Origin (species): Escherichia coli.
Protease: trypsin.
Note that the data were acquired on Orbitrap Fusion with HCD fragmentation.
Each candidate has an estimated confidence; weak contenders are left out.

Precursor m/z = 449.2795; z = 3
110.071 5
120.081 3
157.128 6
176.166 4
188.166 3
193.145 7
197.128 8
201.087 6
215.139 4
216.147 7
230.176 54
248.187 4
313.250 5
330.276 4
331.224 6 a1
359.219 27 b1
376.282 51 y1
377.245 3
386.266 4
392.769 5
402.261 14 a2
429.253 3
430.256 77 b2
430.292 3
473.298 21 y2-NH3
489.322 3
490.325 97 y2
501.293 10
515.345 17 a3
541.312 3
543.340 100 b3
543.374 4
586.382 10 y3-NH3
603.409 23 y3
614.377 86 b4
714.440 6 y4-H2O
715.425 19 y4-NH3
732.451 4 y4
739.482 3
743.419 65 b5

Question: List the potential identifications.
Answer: (tmt)-EALAELNK(tmt) (99%)

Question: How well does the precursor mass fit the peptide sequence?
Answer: Using the theoretical m/z of 449.2746, one obtains an error of +11.0 ppm.

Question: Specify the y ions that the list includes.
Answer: y1, y2, y3 and y4.